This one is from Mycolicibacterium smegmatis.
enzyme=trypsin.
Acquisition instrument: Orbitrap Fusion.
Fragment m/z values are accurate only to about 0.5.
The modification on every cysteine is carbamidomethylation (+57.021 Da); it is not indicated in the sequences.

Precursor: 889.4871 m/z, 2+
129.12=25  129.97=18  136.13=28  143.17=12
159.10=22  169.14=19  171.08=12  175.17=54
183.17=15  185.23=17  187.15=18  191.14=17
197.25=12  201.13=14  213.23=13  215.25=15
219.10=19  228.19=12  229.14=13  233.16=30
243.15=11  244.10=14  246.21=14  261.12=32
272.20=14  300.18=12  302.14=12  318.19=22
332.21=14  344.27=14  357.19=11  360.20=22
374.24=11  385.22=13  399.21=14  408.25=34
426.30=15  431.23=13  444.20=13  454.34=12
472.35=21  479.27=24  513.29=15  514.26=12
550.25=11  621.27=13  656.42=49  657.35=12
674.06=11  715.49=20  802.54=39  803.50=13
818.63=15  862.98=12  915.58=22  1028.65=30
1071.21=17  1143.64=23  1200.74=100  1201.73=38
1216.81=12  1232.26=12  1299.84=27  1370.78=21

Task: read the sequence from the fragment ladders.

Precursor record: m/z 889.4871 | charge 2+ | neutral mass 1776.960 Da.

y ions, from the C-terminus, starting at water plus a proton (19.018):
y1 175.17: +156.15 = R
y2 246.21: +71.04 = A
y4 472.35: +226.14 = possibly E + P, or L/I + L/I
y6 715.49: +243.14 = possibly D + K/Q, or E + N, or G + W, or R + S
y7 802.54: +87.05 = S
y8 915.58: +113.04 = L/I
y9 1028.65: +113.07 = L/I
y10 1143.64: +114.99 = D
y11 1200.74: +57.10 = G
y12 1299.84: +99.10 = V
y13 1370.78: +70.94 = A
The last y ion falls 407.19 short of MH+, which corresponds to a stretch of undetermined residues

The b series is read from the N-terminus and starts from a proton (1.007):
b2 261.12: +260.11 = possibly E + M, or F + L/I, or L/I + M(+15.99), or P + Y
b3 408.25: +147.13 = perhaps F, or M(+15.99)
b4 479.27: +71.02 = A

Sequence with mass gaps: [260.11][147.13]AVGDLLS[243.14][226.14]AR. L = Leu or Ile.

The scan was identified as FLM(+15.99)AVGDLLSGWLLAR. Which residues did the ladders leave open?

- FL: calculated 260.152, observed 260.11
- M(+15.99): calculated 147.035, observed 147.13
- GW: calculated 243.101, observed 243.14
- LL: calculated 226.168, observed 226.14
Peptide mass: 1776.960 Da (calculated).

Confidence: secure, 99%
Peak annotations: 1200.74 = y11; 175.17 = y1; 802.54 = y7; 1201.73 = y11 isotope; 408.25 = b3; 261.12 = b2; 233.16 = a2; 1028.65 = y9; 1299.84 = y12; 479.27 = b4; 1143.64 = y10; 159.10 = immonium W; 915.58 = y8; 472.35 = y4; 1370.78 = y13; 715.49 = y6; 246.21 = y2; 803.50 = y7 isotope; 229.14 = y2-17; 454.34 = y4-18; 228.19 = y2-18; 550.25 = a5; 243.15 = b2-18